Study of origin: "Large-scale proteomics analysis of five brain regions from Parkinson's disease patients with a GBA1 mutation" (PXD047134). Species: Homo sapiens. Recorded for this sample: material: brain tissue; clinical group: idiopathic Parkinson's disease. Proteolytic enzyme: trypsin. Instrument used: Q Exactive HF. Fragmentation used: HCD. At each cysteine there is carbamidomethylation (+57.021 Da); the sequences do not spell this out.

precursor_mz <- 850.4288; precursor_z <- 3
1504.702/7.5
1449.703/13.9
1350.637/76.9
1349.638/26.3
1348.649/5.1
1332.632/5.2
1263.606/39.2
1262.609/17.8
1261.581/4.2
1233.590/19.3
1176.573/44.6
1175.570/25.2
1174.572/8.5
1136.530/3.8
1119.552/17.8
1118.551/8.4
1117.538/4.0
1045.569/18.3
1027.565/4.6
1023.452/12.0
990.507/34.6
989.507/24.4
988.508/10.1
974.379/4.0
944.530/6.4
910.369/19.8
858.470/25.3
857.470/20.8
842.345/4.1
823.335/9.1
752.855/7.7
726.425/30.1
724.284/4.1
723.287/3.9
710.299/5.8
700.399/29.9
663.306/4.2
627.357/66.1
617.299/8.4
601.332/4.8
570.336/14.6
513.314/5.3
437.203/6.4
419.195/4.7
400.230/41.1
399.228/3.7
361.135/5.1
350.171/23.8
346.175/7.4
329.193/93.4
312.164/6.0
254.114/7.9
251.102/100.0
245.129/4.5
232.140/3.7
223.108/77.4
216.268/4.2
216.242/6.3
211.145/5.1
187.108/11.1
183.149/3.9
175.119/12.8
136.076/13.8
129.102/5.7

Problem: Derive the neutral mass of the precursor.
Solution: Multiplying (m/z − 1.00728) by 3 gives a neutral mass of 2548.265 Da.

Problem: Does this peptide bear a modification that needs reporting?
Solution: None.

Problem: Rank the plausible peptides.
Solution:
#1 KGVSASAVPFTPSSPLLSCSQEGSR, high, 99%

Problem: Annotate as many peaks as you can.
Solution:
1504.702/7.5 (y14)
1449.703/13.9 (none)
1350.637/76.9 (none)
1349.638/26.3 (none)
1348.649/5.1 (none)
1332.632/5.2 (none)
1263.606/39.2 (none)
1262.609/17.8 (none)
1261.581/4.2 (none)
1233.590/19.3 (y11)
1176.573/44.6 (none)
1175.570/25.2 (none)
1174.572/8.5 (none)
1136.530/3.8 (y10)
1119.552/17.8 (none)
1118.551/8.4 (none)
1117.538/4.0 (none)
1045.569/18.3 (b11)
1027.565/4.6 (b11-H2O)
1023.452/12.0 (y9)
990.507/34.6 (none)
989.507/24.4 (none)
988.508/10.1 (none)
974.379/4.0 (none)
944.530/6.4 (none)
910.369/19.8 (y8)
858.470/25.3 (none)
857.470/20.8 (none)
842.345/4.1 (none)
823.335/9.1 (y7)
752.855/7.7 (y14²⁺)
726.425/30.1 (none)
724.284/4.1 (none)
723.287/3.9 (none)
710.299/5.8 (none)
700.399/29.9 (b8)
663.306/4.2 (y6)
627.357/66.1 (none)
617.299/8.4 (y11²⁺)
601.332/4.8 (b7)
570.336/14.6 (none)
513.314/5.3 (none)
437.203/6.4 (none)
419.195/4.7 (none)
400.230/41.1 (none)
399.228/3.7 (b9²⁺)
361.135/5.1 (none)
350.171/23.8 (none)
346.175/7.4 (none)
329.193/93.4 (none)
312.164/6.0 (none)
254.114/7.9 (none)
251.102/100.0 (none)
245.129/4.5 (none)
232.140/3.7 (none)
223.108/77.4 (none)
216.268/4.2 (none)
216.242/6.3 (none)
211.145/5.1 (none)
187.108/11.1 (none)
183.149/3.9 (none)
175.119/12.8 (y1)
136.076/13.8 (none)
129.102/5.7 (none)
Probable second peptide in the scan: SYVSSGEMMVGGLAPGR, charge 2, m/z 849.40; its peaks: y2 232.140, b2 251.102, y3 329.193, b3 350.171, y4 400.230, b4 437.203, y5 513.314, y6 570.336, y7 627.357, b7 710.299, y8 726.425, y9 857.470, y10 988.508, y12 1174.572